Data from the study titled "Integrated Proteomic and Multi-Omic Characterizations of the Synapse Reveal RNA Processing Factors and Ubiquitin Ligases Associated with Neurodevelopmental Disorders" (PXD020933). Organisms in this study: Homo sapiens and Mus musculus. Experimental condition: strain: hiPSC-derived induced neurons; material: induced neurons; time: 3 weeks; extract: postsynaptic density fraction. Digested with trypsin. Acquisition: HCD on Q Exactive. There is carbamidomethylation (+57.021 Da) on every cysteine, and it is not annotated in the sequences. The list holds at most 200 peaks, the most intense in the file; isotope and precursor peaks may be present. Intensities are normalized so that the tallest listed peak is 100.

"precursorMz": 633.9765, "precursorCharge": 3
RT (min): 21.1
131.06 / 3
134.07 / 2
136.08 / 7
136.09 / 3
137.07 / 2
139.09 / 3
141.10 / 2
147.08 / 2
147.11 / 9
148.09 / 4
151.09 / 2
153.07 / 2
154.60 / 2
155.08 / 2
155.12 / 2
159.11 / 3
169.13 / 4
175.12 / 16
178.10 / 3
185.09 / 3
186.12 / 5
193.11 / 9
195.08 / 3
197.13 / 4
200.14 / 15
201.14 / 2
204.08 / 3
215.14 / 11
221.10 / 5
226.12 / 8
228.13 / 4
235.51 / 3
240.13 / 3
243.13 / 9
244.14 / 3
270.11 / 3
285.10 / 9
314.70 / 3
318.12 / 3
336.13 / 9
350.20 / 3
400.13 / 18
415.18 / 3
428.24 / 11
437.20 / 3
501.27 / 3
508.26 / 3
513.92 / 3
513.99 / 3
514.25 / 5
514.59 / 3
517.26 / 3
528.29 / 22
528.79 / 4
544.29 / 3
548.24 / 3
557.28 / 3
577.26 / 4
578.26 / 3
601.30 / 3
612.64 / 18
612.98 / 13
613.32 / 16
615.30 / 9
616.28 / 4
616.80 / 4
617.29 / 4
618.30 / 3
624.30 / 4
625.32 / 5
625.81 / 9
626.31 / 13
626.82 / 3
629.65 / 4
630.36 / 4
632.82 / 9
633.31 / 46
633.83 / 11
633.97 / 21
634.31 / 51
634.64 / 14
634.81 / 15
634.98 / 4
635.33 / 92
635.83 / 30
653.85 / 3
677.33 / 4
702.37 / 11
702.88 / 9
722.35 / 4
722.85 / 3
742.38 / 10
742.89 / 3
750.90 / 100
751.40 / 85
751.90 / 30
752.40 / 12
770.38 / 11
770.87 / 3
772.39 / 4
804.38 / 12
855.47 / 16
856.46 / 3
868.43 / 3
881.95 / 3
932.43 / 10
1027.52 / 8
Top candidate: HM[Oxidation]DPPPAPVQDRSPSPR 90%
Mods: oxidation on M2
Chemical formula: C80H126N26O26S
Monoisotopic mass: 1898.9057 Da
Bonds covered: 7 of 16
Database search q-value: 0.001
Protein match: Microtubule-associated protein 1B (MAP1B, P46821)
Protein positions: 2197-2213
Species: Homo sapiens
Order not fixed by the main ion series: P6-D11, R12-P16
Assigned peaks: 175.12: y1; 350.20: y6(2+); 653.85: y12(2+); 702.37: y13(2+); 750.90: y14(2+); 881.95: y16(2+); 285.10: b2; 400.13: b3; 742.38: y14-NH3(2+); 221.10: b2-CH4SO; 336.13: b3-CH4SO; 612.64: p-CH4SO(3+); 633.97: p(3+); 612.98: p-CH4SO(3+) 13C; 613.32: p-CH4SO(3+) 13C2; 702.88: y13(2+) 13C; 742.89: y14-NH3(2+) 13C; 751.40: y14(2+) 13C; 751.90: y14(2+) 13C2; 752.40: y14(2+) 13C3